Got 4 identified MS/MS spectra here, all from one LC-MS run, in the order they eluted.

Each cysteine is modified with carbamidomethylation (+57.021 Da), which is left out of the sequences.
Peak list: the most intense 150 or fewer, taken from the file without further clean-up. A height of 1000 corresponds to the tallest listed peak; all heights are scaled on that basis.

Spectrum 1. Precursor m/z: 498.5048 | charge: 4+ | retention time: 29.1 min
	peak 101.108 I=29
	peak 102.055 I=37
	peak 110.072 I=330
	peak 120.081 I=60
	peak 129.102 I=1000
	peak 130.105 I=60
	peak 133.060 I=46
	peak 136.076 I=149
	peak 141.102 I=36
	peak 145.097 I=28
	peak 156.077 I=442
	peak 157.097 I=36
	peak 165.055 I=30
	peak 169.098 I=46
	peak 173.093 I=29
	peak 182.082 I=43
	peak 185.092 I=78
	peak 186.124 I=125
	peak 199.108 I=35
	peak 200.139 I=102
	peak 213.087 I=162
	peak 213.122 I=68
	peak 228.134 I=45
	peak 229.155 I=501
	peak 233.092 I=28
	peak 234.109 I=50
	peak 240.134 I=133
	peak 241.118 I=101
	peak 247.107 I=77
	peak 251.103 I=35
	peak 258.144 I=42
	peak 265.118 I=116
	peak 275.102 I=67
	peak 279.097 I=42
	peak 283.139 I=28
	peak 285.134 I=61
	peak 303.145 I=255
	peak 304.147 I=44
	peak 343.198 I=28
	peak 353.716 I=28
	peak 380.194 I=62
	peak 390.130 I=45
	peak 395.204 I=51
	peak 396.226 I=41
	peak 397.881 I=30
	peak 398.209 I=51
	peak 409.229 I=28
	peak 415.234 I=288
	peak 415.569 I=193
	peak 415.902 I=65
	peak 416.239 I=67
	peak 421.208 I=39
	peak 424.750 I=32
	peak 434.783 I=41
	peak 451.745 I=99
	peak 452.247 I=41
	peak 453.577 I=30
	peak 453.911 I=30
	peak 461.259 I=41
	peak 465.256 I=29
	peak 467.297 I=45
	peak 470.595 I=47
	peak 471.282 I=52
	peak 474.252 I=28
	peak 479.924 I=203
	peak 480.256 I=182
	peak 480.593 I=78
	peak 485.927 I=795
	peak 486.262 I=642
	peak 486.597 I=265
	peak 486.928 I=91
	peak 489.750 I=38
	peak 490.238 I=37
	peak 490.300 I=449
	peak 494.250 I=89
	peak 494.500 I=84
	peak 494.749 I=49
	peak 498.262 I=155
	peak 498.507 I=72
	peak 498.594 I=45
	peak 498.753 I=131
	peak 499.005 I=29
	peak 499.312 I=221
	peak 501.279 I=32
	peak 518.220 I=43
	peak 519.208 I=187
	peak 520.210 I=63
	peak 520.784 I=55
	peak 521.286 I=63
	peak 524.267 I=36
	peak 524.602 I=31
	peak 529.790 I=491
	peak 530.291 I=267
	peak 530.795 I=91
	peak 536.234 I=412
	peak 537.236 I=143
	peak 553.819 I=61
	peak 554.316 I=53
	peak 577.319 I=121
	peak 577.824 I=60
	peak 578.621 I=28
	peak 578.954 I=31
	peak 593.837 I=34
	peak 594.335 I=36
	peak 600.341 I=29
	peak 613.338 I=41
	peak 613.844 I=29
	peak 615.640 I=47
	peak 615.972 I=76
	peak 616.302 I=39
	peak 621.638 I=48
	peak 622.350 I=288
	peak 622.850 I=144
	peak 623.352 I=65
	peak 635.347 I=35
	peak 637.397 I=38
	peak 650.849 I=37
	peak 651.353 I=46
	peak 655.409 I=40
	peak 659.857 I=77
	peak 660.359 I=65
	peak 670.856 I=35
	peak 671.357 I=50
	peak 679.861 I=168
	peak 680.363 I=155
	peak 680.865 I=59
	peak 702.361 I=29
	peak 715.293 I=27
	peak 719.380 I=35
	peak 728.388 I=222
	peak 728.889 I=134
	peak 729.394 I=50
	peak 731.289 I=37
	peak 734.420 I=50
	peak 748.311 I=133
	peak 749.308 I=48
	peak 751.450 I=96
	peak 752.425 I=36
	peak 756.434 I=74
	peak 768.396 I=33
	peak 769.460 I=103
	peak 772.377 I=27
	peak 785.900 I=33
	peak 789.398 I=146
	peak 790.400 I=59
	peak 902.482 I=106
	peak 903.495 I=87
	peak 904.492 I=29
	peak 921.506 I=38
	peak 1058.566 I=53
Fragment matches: a1 101.108; imm(E) 102.055; imm(H) 110.072; imm(F) 120.081; internal-GV-CO 129.102; internal-GV-CO+i 130.105; imm(Y) 136.076; y1 156.077; internal-GV 157.097; internal-DP-CO 185.092; internal-GK 186.124; internal-DP 213.087; b2-H2O 240.134; b2-NH3 241.118; internal-YD-CO 251.103; b2 258.144; internal-YD 279.097; y2-H2O 285.134; y2 303.145; y2+i 304.147; y6²⁺ 395.204; y10³⁺ 396.226; y11³⁺ 415.234; y11³⁺+i 415.569; y11³⁺+2i 415.902; y11³⁺+3i 416.239; b3 421.208; y7²⁺ 451.745; y7²⁺+i 452.247; y12³⁺ 453.577; y12³⁺+i 453.911; y13³⁺ 485.927; y13³⁺+i 486.262; y13³⁺+2i 486.597; y13³⁺+3i 486.928; precursor-NH3⁴⁺ 494.250; precursor-NH3⁴⁺+i 494.500; precursor-NH3⁴⁺+2i 494.749; precursor⁴⁺ 498.507; precursor⁴⁺+i 498.753; precursor⁴⁺+2i 499.005; y8²⁺ 501.279; b4-H2O 518.220; b4-NH3 519.208; b4-NH3+i 520.210; y9-H2O²⁺ 520.784; y9-H2O²⁺+i 521.286; y14³⁺ 524.267; y14³⁺+i 524.602; y9²⁺ 529.790; y9²⁺+i 530.291; y9²⁺+2i 530.795; b4 536.234; b4+i 537.236; y15³⁺ 578.621; y15³⁺+i 578.954; y10²⁺ 593.837; y10²⁺+i 594.335; y11-H2O²⁺ 613.338; y11-H2O²⁺+i 613.844; y16³⁺ 621.638; y11²⁺ 622.350; y11²⁺+i 622.850; y11²⁺+2i 623.352; y12-H2O²⁺ 670.856; y12-H2O²⁺+i 671.357; y12²⁺ 679.861; y12²⁺+i 680.363; y12²⁺+2i 680.865; y5 702.361; y13-H2O²⁺ 719.380; y13²⁺ 728.388; y13²⁺+i 728.889; y13²⁺+2i 729.394; b6-NH3 731.289; b6 748.311; b6+i 749.308; y6-NH3 772.377; y14²⁺ 785.900; y6 789.398; y6+i 790.400; y7 902.482; y9 1058.566
Interpretation: KEYDPDGKGVISKRDFH (prob. 0.99)

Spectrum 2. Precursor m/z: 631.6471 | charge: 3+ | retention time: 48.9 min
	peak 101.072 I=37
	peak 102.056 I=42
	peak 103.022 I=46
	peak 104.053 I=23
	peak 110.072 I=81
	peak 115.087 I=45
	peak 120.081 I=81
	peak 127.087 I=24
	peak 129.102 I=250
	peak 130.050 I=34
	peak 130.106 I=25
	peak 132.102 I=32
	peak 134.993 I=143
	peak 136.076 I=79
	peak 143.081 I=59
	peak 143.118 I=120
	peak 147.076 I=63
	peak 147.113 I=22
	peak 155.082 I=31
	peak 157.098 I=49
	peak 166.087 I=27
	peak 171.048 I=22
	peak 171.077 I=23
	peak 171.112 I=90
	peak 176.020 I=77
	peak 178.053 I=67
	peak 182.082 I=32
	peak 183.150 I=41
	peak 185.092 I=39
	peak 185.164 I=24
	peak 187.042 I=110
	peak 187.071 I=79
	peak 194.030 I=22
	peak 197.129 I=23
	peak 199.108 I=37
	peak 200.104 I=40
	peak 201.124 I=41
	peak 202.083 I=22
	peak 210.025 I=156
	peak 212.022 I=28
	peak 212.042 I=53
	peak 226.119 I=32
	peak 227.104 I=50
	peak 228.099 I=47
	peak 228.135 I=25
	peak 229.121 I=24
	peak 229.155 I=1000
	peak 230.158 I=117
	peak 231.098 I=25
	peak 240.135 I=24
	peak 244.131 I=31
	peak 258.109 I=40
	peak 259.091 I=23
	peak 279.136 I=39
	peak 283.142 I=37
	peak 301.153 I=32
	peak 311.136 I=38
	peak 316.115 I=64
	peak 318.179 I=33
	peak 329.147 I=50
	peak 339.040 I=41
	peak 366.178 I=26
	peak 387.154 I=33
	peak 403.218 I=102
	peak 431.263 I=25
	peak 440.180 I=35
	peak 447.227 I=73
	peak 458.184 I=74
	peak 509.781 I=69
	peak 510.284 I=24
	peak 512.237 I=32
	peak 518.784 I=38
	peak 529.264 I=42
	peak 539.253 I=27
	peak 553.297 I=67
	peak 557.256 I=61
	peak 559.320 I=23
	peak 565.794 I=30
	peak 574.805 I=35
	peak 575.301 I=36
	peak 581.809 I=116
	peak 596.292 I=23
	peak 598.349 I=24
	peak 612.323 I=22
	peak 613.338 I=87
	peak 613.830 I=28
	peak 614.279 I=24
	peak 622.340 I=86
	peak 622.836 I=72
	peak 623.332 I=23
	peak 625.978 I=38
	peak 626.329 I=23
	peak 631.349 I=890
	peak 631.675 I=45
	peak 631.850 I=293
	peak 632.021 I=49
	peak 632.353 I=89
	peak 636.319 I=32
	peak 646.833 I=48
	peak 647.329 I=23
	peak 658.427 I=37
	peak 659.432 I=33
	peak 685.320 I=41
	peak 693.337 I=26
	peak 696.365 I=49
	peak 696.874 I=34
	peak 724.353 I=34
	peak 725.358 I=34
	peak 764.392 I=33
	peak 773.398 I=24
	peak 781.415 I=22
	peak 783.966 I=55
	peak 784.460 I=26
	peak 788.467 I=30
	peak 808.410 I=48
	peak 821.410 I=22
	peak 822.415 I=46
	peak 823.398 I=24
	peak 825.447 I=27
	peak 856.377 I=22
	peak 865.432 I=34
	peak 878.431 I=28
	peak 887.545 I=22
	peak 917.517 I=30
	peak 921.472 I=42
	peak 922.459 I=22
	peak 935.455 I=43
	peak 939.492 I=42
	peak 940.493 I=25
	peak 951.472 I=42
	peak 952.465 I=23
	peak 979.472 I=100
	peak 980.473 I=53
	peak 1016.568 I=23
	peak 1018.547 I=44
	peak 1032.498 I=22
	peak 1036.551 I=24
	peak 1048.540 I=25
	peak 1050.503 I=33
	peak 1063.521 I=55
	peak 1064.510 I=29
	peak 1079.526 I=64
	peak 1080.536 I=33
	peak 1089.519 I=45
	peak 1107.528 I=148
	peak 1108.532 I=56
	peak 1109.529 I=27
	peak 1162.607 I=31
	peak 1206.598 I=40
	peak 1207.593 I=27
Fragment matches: imm(E) 102.056; a2 115.087; y1 132.102; b2 143.081; b3 200.104; internal-PGA 226.119; internal-VGA 228.135; y2 229.155; y2+i 230.158; internal-AGE 258.109; internal-PGAG 283.142; a4 301.153; b4-H2O 311.136; internal-GEE 316.115; b4 329.147; internal-AGEE 387.154; b5-H2O 440.180; b5 458.184; y12-H2O²⁺ 509.781; y12-H2O²⁺+i 510.284; y12²⁺ 518.784; a6 529.264; b6-H2O 539.253; b6 557.256; b7 614.279; b8 685.320; y19-H2O²⁺ 773.398; b21-H2O²⁺ 823.398; y9 825.447; b11 856.377; y11-H2O 921.472; y11-NH3 922.459; y11 939.492; y11+i 940.493; y12-H2O 1018.547; y12 1036.551
Interpretation: AAGEEVGAGGGPGGGRPGAGTPL at M+1 (prob. 0.99)

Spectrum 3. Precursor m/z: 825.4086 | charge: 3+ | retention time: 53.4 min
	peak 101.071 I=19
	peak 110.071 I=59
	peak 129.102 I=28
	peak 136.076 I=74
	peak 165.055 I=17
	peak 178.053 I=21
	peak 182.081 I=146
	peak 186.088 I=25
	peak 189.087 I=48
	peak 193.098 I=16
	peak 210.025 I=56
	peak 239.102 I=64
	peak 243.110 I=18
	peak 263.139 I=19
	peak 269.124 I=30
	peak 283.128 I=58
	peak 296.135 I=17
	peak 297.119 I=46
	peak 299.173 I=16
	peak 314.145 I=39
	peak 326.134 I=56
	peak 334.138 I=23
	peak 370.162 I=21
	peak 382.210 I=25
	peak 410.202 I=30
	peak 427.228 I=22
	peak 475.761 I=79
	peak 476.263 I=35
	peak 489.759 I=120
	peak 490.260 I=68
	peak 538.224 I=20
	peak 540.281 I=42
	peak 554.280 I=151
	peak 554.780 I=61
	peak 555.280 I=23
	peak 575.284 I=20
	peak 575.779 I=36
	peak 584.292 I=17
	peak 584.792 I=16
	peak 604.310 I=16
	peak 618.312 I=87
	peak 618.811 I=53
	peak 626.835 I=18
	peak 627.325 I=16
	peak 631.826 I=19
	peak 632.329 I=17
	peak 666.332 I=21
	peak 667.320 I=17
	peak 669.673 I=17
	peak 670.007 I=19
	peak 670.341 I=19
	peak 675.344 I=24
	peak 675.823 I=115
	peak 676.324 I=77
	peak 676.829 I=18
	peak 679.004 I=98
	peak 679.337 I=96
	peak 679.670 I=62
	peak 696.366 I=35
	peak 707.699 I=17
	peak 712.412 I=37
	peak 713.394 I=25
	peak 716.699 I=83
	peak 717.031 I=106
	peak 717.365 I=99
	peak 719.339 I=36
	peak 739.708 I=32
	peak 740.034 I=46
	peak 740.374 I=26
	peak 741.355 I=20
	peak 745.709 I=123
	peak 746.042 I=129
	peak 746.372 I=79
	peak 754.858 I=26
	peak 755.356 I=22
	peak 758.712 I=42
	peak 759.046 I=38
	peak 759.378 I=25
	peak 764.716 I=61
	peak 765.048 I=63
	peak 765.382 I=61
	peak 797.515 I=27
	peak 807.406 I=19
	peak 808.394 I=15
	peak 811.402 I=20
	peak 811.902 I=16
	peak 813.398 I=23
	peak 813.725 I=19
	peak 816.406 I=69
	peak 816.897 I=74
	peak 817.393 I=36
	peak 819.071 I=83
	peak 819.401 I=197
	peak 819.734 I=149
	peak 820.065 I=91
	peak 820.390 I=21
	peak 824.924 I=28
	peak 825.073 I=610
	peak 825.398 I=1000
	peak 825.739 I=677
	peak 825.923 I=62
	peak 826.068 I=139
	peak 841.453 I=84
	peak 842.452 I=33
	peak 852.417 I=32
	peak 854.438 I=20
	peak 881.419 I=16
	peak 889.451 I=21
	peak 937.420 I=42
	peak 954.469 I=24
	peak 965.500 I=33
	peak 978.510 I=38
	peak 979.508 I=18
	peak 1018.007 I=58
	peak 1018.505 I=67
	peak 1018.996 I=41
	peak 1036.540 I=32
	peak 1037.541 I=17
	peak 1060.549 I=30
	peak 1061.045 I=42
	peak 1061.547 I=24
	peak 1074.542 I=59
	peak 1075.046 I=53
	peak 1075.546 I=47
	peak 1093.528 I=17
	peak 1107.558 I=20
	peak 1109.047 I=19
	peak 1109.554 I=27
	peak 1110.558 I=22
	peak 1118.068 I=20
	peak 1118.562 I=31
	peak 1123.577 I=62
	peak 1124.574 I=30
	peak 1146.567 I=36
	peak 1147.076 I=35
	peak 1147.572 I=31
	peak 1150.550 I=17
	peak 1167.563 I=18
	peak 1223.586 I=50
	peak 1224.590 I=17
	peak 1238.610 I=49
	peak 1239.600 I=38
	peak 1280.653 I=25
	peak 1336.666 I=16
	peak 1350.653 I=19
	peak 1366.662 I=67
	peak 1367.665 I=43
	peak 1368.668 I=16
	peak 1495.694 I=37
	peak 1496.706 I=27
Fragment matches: imm(Q) 101.071; imm(H) 110.071; imm(Y) 136.076; y1 182.081; y2 239.102; y3 326.134; b8²⁺ 489.759; b8²⁺+i 490.260; b9²⁺ 554.280; b9²⁺+i 554.780; b9²⁺+2i 555.280; b10²⁺ 618.312; b10²⁺+i 618.811; b11-NH3²⁺ 667.320; b11²⁺ 675.823; b11²⁺+i 676.324; b11²⁺+2i 676.829; b6 712.412; b12²⁺ 719.339; b13²⁺ 754.858; b13²⁺+i 755.356; b14²⁺ 811.402; b14²⁺+i 811.902; y14²⁺ 816.897; y14²⁺+i 817.393; precursor-H2O³⁺ 819.071; precursor-NH3³⁺ 819.401; precursor-NH3³⁺+i 819.734; precursor-NH3³⁺+2i 820.065; precursor³⁺ 825.073; b7 841.453; b7+i 842.452; y7 852.417; y15²⁺ 881.419; b15²⁺ 889.451; y8 965.500; b8 978.510; b8+i 979.508; b17²⁺ 1018.007; b17²⁺+i 1018.505; y9 1036.540; y9+i 1037.541; b18²⁺ 1074.542; b18²⁺+i 1075.046; b18²⁺+2i 1075.546; b9 1107.558; b19-H2O²⁺ 1109.047; b19-H2O²⁺+i 1109.554; b19²⁺ 1118.068; b19²⁺+i 1118.562; y10 1123.577; y10+i 1124.574; b20²⁺ 1146.567; b20²⁺+i 1147.076; b20²⁺+2i 1147.572; y11 1238.610; b11 1350.653; y12 1366.662; y12+i 1367.665; y12+2i 1368.668; y13 1495.694; y13+i 1496.706
Interpretation: VSRQIQEHEQDSALREQLSGY at M+1 (prob. 0.99)

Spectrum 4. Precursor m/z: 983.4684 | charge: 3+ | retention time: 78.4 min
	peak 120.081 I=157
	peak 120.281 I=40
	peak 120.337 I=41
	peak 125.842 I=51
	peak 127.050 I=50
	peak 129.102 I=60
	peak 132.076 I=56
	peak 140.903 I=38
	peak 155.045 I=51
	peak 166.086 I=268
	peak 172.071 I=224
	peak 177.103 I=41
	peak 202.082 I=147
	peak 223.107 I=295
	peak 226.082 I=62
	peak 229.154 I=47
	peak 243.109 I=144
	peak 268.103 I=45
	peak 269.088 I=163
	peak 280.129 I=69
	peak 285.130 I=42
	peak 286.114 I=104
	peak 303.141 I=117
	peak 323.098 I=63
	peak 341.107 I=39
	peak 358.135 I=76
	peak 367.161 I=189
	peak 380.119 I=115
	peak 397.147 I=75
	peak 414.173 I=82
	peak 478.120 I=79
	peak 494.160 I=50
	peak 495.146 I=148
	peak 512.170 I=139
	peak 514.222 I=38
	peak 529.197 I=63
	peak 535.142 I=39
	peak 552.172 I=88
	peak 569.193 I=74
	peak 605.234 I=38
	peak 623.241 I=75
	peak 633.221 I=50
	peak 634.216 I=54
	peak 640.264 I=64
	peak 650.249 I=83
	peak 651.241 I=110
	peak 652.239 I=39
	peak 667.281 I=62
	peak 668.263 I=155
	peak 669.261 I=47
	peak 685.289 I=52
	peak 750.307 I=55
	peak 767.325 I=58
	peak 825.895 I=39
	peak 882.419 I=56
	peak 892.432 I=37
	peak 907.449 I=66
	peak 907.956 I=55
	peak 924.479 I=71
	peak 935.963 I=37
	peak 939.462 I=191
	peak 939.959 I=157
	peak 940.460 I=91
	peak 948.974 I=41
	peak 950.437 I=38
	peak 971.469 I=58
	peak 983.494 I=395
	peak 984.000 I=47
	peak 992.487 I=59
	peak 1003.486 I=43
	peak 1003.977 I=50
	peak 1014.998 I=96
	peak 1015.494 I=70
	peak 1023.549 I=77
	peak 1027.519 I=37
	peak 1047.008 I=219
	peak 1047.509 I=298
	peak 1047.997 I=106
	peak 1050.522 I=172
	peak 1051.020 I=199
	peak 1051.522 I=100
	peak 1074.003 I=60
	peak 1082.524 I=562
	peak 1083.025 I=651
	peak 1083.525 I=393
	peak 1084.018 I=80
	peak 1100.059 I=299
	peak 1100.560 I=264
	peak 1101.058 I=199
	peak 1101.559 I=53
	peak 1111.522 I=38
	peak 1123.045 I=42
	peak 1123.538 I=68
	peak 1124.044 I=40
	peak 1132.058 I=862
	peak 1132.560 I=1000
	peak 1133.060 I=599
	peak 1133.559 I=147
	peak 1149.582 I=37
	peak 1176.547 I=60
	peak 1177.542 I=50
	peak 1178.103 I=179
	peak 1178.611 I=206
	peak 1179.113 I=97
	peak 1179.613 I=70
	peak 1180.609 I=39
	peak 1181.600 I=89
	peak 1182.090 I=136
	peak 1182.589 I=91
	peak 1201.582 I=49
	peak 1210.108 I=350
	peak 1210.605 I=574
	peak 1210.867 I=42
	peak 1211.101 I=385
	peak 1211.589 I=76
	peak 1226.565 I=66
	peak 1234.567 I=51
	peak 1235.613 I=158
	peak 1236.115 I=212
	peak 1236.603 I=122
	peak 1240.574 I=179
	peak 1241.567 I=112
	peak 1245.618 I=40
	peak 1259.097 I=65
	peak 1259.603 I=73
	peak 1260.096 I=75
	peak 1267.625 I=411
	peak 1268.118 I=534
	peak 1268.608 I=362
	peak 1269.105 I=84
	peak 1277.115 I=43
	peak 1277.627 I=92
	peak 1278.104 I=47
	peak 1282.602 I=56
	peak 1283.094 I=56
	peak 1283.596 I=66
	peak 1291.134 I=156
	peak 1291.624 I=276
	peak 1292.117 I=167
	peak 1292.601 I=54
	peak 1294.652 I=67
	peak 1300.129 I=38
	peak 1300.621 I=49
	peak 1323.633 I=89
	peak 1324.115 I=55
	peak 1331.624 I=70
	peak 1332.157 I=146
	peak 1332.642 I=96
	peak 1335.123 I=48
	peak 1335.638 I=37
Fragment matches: imm(F) 120.081; b2-NH3 155.045; y1 166.086; b2 172.071; internal-SGG 202.082; y2 223.107; internal-NQ 243.109; b3-H2O 268.103; b3-NH3 269.088; y3 280.129; b3 286.114; internal-NQD 358.135; y4 367.161; b4-NH3 397.147; b4 414.173; b5-NH3 512.170; b5 529.197; b6-NH3 569.193; b7-H2O 667.281; b7-NH3 668.263; b7-NH3+i 669.261; b7 685.289; b8-NH3 767.325; y17²⁺ 939.462; y17²⁺+i 939.959; y17²⁺+2i 940.460; y18²⁺ 1003.486; y19²⁺ 1047.008; y19²⁺+i 1047.509; y20-CH4SO²⁺ 1050.522; y20-CH4SO²⁺+i 1051.020; y20-CH4SO²⁺+2i 1051.522; y20-NH3²⁺ 1074.003; y20²⁺ 1082.524; y20²⁺+i 1083.025; y20²⁺+2i 1083.525; y20²⁺+3i 1084.018; y21-CH4SO²⁺ 1100.059; y21-CH4SO²⁺+i 1100.560; y21-CH4SO²⁺+2i 1101.058; y21-CH4SO²⁺+3i 1101.559; y10 1111.522; y21-H2O²⁺ 1123.045; y21-NH3²⁺ 1123.538; y21-NH3²⁺+i 1124.044; y21²⁺ 1132.058; y21²⁺+i 1132.560; y21²⁺+2i 1133.060; y21²⁺+3i 1133.559; y23-CH4SO²⁺ 1178.103; y23-CH4SO²⁺+i 1178.611; y23-CH4SO²⁺+2i 1179.113; y23-CH4SO²⁺+3i 1179.613; y22²⁺ 1181.600; y23-NH3²⁺ 1201.582; y23²⁺ 1210.108; y23²⁺+i 1210.605; y23²⁺+2i 1211.101; b23²⁺ 1234.567; y24-CH4SO²⁺ 1235.613; y24-CH4SO²⁺+i 1236.115; y11 1240.574; y11+i 1241.567; y24-NH3²⁺ 1259.097; y24-NH3²⁺+i 1259.603; y24-NH3²⁺+2i 1260.096; y24²⁺ 1267.625; y24²⁺+i 1268.118; b24-NH3²⁺ 1282.602; b24-NH3²⁺+i 1283.094; b24-NH3²⁺+2i 1283.596; b24²⁺ 1291.134
Interpretation: GNNQDGVVASQPARVVDEREQM(+15.99)AISGGF at M+1 (prob. 0.99)

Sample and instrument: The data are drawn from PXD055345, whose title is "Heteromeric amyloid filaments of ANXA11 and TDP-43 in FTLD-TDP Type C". The sample is from Homo sapiens. Experimental condition: material: prefrontal cortex, sarkosyl-insoluble filament extract; clinical group: FTLD-TDP type C; extract: sarkosyl-insoluble, chymotrypsin digest; fraction: 2. Protein cleavage by chymotrypsin. MS instrument: Q Exactive Plus | fragmentation: HCD.